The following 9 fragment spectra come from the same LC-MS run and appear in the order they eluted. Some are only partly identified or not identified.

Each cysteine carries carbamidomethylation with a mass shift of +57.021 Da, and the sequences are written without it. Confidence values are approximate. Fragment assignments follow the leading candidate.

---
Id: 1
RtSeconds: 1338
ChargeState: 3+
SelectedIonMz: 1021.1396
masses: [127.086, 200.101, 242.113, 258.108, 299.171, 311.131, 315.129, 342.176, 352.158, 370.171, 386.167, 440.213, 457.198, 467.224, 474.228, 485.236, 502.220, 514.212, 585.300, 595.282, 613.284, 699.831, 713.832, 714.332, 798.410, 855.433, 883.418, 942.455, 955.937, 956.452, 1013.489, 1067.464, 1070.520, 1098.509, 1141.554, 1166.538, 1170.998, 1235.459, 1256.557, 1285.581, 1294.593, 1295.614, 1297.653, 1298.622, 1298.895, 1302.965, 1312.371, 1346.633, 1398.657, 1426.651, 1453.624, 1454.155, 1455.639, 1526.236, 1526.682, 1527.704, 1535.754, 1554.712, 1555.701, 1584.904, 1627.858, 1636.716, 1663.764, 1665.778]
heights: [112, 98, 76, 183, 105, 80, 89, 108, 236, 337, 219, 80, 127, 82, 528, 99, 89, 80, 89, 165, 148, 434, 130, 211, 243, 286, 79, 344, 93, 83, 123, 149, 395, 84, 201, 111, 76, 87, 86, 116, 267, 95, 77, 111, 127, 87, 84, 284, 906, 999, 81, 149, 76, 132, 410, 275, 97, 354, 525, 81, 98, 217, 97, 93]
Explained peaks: 127.086 -> a2; 200.101 -> int(AGA); 242.113 -> b3; 258.108 -> int(GEA); 299.171 -> int(AGAV); 315.129 -> int(GEAG); 342.176 -> y7-H2O^2; 352.158 -> b5-H2O; 370.171 -> b5; 386.167 -> int(P[Oxidation]GSAG); 457.198 -> y4-NH3; 474.228 -> y4; 699.831 -> y16^2; 798.410 -> y8; 855.433 -> y9; 942.455 -> y10; 1013.489 -> y11; 1070.520 -> y12; 1141.554 -> y13; 1285.581 -> b32-H2O^2; 1294.593 -> b32^2; 1346.633 -> y31^2; 1398.657 -> y16; 1454.155 -> y34^2; 1663.764 -> b20
Top candidate: GPSGAP[Oxidation]GPDGNKGEAGAVGAP[Oxidation]GSAGASGPGGLP[Oxidation]GER
Chance of being right: 30%
Close rivals: GPSGAPGP[Oxidation]DGNKGEAGAVGAP[Oxidation]GSAGASGPGGLP[Oxidation]GER (5%)
The peaks do not settle the modification site.
Neutral mass: 3060.397 Da

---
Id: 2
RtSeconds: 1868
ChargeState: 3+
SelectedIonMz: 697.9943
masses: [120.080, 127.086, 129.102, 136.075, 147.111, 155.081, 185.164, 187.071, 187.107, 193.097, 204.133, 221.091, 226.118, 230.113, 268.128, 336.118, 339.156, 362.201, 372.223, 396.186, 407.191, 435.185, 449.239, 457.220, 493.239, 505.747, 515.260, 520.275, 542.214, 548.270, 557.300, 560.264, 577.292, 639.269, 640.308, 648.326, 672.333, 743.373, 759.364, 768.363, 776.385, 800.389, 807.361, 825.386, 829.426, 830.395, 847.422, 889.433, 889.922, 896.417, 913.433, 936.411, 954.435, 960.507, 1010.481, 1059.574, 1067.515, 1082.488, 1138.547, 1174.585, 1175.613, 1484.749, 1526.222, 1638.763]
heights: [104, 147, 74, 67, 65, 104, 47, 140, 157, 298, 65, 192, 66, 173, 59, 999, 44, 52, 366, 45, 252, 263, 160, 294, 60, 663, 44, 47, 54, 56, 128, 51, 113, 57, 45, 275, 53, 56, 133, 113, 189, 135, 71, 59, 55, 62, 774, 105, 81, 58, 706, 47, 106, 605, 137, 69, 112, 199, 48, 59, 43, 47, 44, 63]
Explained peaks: 120.080 -> immonium F; 129.102 -> y1-H2O; 147.111 -> y1; 187.071 -> b2; 226.118 -> int(AGP); 230.113 -> a3; 268.128 -> int(GPP[Oxidation]); 372.223 -> y4; 396.186 -> int(P[Oxidation]GPAG); 457.220 -> y10^2; 493.239 -> int(PP[Oxidation]GPAG); 505.747 -> y11^2; 557.300 -> y6; 672.333 -> y7; 743.373 -> y8; 800.389 -> y9; 807.361 -> b10; 889.433 -> y20^2; 896.417 -> y10-NH3; 913.433 -> y10; 936.411 -> b11-H2O; 954.435 -> b11; 1010.481 -> y11; 1067.515 -> y12; 1082.488 -> b13; 1138.547 -> y13
Top candidate: GEAGPP[Oxidation]GPAGFAGPP[Oxidation]GADGQPGAK
Chance of being right: 60%
Neutral mass: 2090.961 Da

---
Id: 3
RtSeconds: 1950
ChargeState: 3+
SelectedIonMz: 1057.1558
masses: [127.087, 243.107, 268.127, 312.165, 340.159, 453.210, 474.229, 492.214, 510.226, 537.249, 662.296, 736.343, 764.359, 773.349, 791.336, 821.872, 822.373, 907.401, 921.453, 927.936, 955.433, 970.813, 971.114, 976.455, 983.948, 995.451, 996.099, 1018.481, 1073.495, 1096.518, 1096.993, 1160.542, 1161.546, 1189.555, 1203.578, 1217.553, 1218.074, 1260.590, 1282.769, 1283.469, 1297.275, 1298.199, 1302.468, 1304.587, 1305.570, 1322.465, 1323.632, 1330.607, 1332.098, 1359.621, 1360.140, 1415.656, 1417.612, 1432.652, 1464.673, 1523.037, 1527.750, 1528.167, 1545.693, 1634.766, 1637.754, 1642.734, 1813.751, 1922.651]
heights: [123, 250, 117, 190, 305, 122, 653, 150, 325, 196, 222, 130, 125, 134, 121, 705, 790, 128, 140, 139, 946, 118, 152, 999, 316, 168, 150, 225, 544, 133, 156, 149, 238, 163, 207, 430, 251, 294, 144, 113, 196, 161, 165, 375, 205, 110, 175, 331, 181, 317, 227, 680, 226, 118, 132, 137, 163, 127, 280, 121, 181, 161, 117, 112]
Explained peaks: 243.107 -> b4; 268.127 -> int(GPP[Oxidation]); 312.165 -> a5; 340.159 -> b5; 453.210 -> b6; 474.229 -> y4; 492.214 -> b7-H2O; 510.226 -> b7; 537.249 -> y10^2; 662.296 -> y6; 764.359 -> b19^2; 773.349 -> y16^2; 821.872 -> y17^2; 822.373 -> y17^2 M+1; 955.433 -> y20^2; 983.948 -> y21^2; 1073.495 -> y10; 1096.518 -> y24^2; 1096.993 -> b27-NH3^2; 1160.542 -> y11; 1203.578 -> b15; 1217.553 -> y12; 1260.590 -> b16; 1304.587 -> y13; 1330.607 -> y29^2; 1415.656 -> y31^2; 1432.652 -> y15; 1545.693 -> y16; 1642.734 -> y17
Top candidate: GGAGPP[Oxidation]GPEGGKGPAGP[Oxidation]PGPP[Oxidation]GASGSP[Oxidation]GLQGMP[Oxidation]GER
Chance of being right: 35%
Neutral mass: 3168.446 Da

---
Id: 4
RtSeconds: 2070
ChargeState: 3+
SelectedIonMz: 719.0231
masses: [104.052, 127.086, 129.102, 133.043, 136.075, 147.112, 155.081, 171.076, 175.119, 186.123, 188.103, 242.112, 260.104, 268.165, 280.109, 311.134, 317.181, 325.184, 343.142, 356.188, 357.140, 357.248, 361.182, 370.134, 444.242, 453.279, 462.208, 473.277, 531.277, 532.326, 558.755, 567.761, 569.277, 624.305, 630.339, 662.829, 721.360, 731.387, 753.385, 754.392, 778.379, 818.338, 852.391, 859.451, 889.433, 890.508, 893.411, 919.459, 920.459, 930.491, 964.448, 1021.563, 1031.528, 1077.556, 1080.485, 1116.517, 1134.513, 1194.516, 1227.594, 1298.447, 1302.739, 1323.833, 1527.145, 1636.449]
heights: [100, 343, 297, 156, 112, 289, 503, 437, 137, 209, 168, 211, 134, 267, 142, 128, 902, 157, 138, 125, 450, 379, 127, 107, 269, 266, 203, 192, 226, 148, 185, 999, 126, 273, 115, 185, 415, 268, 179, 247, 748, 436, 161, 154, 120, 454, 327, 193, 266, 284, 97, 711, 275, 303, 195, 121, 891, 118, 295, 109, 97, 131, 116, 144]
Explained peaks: 104.052 -> immonium M; 127.086 -> a2; 129.102 -> y1-H2O; 147.112 -> y1; 155.081 -> b2; 171.076 -> int(P[Oxidation]G); 186.123 -> y2-H2O; 242.112 -> int(P[Oxidation]GA); 268.165 -> b3; 317.181 -> y3; 325.184 -> b4; 357.140 -> int(P[Oxidation]GAD); 361.182 -> y7^2; 453.279 -> b5; 532.326 -> b6-H2O; 558.755 -> y12-H2O^2; 567.761 -> y12^2; 569.277 -> int(PGLP[Oxidation]GM); 624.305 -> y6; 721.360 -> y7; 778.379 -> y8; 890.508 -> b10; 893.411 -> y9; 964.448 -> y10; 1116.517 -> y12-H2O; 1134.513 -> y12
Top candidate: GPLGKPGLP[Oxidation]GMP[Oxidation]GADGPP[Oxidation]GHP[Oxidation]GK
Chance of being right: 50%
Close rivals: GPLGKP[Oxidation]GLPGMP[Oxidation]GADGPP[Oxidation]GHP[Oxidation]GK (25%)
The peaks do not settle the modification site.
Neutral mass: 2154.047 Da

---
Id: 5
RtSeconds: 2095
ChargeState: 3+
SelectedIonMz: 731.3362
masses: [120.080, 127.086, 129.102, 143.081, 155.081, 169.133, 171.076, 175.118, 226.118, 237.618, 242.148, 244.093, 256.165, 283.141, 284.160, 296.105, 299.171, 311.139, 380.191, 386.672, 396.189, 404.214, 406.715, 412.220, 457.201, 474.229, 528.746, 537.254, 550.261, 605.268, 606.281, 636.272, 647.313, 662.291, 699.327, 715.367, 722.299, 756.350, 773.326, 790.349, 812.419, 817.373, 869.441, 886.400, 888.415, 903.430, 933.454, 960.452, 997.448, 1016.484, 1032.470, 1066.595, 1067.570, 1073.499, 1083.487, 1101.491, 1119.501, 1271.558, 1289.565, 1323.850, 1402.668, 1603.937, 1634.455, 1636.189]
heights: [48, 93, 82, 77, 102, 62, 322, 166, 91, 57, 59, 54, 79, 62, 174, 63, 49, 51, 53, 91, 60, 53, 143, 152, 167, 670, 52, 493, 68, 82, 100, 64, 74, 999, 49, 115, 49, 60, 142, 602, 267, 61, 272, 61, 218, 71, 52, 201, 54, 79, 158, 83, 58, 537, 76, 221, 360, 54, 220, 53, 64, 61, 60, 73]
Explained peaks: 127.086 -> a2; 143.081 -> int(P[Oxidation]G-CO); 155.081 -> b2; 171.076 -> int(P[Oxidation]G); 175.118 -> y1; 226.118 -> b3; 237.618 -> y4^2; 242.148 -> int(LQ); 283.141 -> b4; 284.160 -> int(P[Oxidation]GL); 299.171 -> int(GLQ); 380.191 -> b5; 386.672 -> y7-H2O^2; 412.220 -> int(P[Oxidation]GLQ); 457.201 -> y4-NH3; 474.229 -> y4; 528.746 -> y10-NH3^2; 537.254 -> y10^2; 550.261 -> b7; 605.268 -> y5; 647.313 -> b8; 662.291 -> y6; 773.326 -> y7-NH3; 790.349 -> y7; 817.373 -> b10; 886.400 -> y8-NH3; 888.415 -> b11; 903.430 -> y8; 960.452 -> y9; 1032.470 -> b13; 1073.499 -> y10; 1101.491 -> b14-H2O; 1119.501 -> b14; 1271.558 -> b16-H2O; 1289.565 -> b16
Top candidate: GPAGPP[Oxidation]GPP[Oxidation]GASGSP[Oxidation]GLQGMP[Oxidation]GER
Chance of being right: 70%
Neutral mass: 2190.987 Da

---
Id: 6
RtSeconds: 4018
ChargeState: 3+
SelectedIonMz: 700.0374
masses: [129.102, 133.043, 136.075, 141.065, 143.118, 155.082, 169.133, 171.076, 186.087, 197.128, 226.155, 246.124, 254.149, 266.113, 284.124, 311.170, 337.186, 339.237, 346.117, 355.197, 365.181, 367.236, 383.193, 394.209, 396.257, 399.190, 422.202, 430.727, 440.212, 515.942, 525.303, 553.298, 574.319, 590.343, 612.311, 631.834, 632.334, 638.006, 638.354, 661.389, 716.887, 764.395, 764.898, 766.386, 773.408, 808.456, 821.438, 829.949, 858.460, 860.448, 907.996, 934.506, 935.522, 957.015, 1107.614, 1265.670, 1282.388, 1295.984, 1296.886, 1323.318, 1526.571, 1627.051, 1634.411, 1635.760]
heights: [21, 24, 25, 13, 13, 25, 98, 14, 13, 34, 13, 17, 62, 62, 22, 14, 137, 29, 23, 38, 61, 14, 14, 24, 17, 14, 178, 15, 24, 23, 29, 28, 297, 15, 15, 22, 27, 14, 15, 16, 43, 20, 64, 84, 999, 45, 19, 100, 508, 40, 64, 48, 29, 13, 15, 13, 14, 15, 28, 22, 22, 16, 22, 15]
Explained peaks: 155.082 -> int(GP); 169.133 -> int(PV-CO); 171.076 -> int(P[Oxidation]G); 197.128 -> int(PV); 254.149 -> int(GPV); 266.113 -> b3-H2O; 284.124 -> b3; 311.170 -> int(GPVG); 355.197 -> a4; 365.181 -> b4-H2O; 367.236 -> int(PVGL); 383.193 -> b4; 399.190 -> int(P[Oxidation]GID); 422.202 -> b5-H2O; 440.212 -> b5; 525.303 -> a6; 553.298 -> b6; 574.319 -> y12^2; 612.311 -> int(P[Oxidation]GIDGR); 631.834 -> y13^2; 632.334 -> y13^2 M+1; 716.887 -> y15^2; 764.395 -> b16-NH3^2; 764.898 -> y16-NH3^2; 773.408 -> y16^2; 821.438 -> y17-NH3^2; 829.949 -> y17^2; 858.460 -> y18^2; 907.996 -> y19^2; 934.506 -> y10
Top candidate: EGPVGLP[Oxidation]GIDGRP[Oxidation]GPIGPAGPR
Chance of being right: 30%
Neutral mass: 2097.090 Da

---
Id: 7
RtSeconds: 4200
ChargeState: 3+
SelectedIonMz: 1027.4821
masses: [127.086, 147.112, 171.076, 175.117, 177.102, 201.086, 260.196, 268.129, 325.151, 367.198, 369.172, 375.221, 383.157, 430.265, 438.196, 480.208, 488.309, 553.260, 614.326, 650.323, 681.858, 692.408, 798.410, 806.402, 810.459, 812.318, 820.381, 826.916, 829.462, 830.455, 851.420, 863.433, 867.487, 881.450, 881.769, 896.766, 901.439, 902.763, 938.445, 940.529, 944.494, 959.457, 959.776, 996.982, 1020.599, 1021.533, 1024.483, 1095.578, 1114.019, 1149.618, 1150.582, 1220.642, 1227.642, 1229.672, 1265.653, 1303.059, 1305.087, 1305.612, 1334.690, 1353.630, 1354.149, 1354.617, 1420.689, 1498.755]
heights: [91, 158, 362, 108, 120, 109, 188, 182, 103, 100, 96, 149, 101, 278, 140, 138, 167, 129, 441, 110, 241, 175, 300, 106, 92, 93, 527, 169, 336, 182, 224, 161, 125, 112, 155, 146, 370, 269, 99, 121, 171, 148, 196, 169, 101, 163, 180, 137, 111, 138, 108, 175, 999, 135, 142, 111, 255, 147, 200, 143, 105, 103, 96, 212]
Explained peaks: 175.117 -> y1; 177.102 -> a2; 268.129 -> int(P[Oxidation]GP); 325.151 -> int(GPP[Oxidation]G); 369.172 -> int(PP[Oxidation]GT); 383.157 -> int(P[Oxidation]GPD); 438.196 -> int(P[Oxidation]GPP[Oxidation]G); 480.208 -> int(PP[Oxidation]GPD); 553.260 -> int(P[Oxidation]GPDGL); 614.326 -> y11^2; 692.408 -> y6; 798.410 -> y15^2; 826.916 -> y16^2; 829.462 -> y7; 944.494 -> y8; 959.457 -> y29^3; 1024.483 -> b11; 1227.642 -> y11; 1353.630 -> b28^2; 1498.755 -> y14
Top candidate: GFP[Oxidation]GPP[Oxidation]GPDGLP[Oxidation]GSM[Oxidation]GPP[Oxidation]GTPSVDHGFLVTR
Chance of being right: 25%
Close rivals: GFP[Oxidation]GP[Oxidation]P[Oxidation]GPDGLP[Oxidation]GSMGPP[Oxidation]GTPSVDHGFLVTR (10%)
The peaks do not settle the modification site.
Neutral mass: 3079.424 Da

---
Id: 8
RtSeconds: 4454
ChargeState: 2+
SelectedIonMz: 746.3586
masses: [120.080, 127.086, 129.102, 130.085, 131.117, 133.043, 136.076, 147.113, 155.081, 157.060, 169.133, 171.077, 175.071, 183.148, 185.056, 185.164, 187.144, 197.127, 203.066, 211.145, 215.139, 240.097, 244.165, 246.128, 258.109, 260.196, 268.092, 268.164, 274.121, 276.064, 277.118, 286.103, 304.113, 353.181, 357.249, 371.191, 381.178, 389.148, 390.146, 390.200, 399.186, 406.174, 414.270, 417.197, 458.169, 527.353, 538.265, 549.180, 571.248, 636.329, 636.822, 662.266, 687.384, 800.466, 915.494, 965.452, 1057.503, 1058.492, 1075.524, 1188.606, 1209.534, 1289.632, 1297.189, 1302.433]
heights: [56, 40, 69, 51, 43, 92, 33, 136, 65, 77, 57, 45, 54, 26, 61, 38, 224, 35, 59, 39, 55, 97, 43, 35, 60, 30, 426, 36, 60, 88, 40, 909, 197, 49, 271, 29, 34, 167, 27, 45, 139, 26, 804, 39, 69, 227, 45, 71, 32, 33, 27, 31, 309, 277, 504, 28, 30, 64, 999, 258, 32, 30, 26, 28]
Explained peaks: 127.086 -> int(GP-CO); 129.102 -> y1-H2O; 130.085 -> y1-NH3; 133.043 -> immonium C(cam); 147.113 -> y1; 155.081 -> int(GP); 175.071 -> a2; 183.148 -> int(PL-CO); 185.056 -> b2-H2O; 187.144 -> int(TL-CO); 197.127 -> int(TL-H2O); 203.066 -> b2; 211.145 -> int(PL); 215.139 -> int(TL); 246.128 -> int(LC-CO); 260.196 -> y2; 268.164 -> int(IGP); 274.121 -> int(LC); 276.064 -> int(CD); 286.103 -> b3-H2O; 304.113 -> b3; 357.249 -> y3; 389.148 -> int(LCD); 399.186 -> b4-H2O; 414.270 -> y4; 417.197 -> b4; 527.353 -> y5; 538.265 -> y9^2; 549.180 -> int(CDLC); 636.329 -> y11-H2O^2; 636.822 -> y11-NH3^2; 687.384 -> y6; 800.466 -> y7; 915.494 -> y8; 1058.492 -> y9-NH3; 1075.524 -> y9; 1188.606 -> y10
Top candidate: N[Deamidated]STLCDLCIGPLK
Chance of being right: 99%
PTMs: deamidation on N1
Elemental formula: C62H106N16O22S2
Calculated mass: 1490.7109 Da
Mass error: -5.5 ppm
Bonds covered: 11 of 12
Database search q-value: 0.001
Neutral mass: 1490.703 Da

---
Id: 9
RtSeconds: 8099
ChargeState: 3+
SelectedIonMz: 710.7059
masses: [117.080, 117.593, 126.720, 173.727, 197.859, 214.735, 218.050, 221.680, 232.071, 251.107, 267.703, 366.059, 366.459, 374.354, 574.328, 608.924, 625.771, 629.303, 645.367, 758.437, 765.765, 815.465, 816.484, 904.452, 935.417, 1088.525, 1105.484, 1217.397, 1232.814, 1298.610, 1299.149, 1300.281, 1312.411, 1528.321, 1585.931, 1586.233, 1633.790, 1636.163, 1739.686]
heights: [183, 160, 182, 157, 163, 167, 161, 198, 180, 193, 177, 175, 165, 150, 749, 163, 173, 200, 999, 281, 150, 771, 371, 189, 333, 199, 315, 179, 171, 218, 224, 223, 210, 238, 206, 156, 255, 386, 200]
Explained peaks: 574.328 -> y6; 645.367 -> y7; 815.465 -> y9; 935.417 -> b11; 1105.484 -> b13
Top candidate: GPP[Oxidation]GAQGPP[Oxidation]GSP[Oxidation]GPLGIAGLTGAR
Chance of being right: 30%
Neutral mass: 2129.096 Da

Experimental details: Digestion: trypsin. Acquisition instrument: LTQ Orbitrap Velos.